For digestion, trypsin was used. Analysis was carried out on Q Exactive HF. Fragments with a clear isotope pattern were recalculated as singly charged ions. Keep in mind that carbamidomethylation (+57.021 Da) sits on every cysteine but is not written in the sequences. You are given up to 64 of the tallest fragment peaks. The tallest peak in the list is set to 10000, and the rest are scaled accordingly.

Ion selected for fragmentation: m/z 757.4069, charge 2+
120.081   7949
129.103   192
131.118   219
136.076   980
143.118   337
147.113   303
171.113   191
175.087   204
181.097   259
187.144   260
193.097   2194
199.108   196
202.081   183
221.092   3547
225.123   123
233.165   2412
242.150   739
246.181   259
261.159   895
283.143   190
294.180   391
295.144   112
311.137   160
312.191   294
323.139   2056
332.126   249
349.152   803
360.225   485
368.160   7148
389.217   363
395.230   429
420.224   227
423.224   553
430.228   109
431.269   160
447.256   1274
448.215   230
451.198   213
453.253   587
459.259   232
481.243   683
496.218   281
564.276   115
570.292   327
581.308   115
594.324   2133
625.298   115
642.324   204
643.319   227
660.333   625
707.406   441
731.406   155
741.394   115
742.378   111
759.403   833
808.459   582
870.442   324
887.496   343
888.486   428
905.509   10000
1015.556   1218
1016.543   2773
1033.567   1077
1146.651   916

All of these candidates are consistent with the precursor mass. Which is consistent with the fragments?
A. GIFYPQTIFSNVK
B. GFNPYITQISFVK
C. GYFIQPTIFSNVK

Choice C, GYFIQPTIFSNVK. Matched b and y ions by option: 10 for A, 2 for B and 14 for C.

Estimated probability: 99%
Annotated peaks: 120.081: immonium F; 129.103: y1-H2O; 136.076: immonium Y; 147.113: y1; 171.113: internal-PT-CO; 181.097: internal-PT-H2O; 193.097: a2; 199.108: internal-PT; 202.081: internal-SN; 221.092: b2; 233.165: internal-FI-CO; 242.150: internal-IQ; 246.181: y2; 261.159: internal-FI; 283.143: internal-YF-CO; 294.180: internal-PTI-H2O; 311.137: internal-YF; 312.191: internal-PTI; 349.152: internal-FSN; 360.225: y3; 368.160: b3; 389.217: internal-FIQ; 430.228: y4-NH3; 447.256: y4; 453.253: y8²⁺; 459.259: internal-PTIF; 481.243: b4; 594.324: y5; 660.333: internal-PTIFSN; 707.406: y6; 808.459: y7; 887.496: y8-H2O; 888.486: y8-NH3; 905.509: y8; 1015.556: y9-H2O; 1016.543: y9-NH3; 1033.567: y9; 1146.651: y10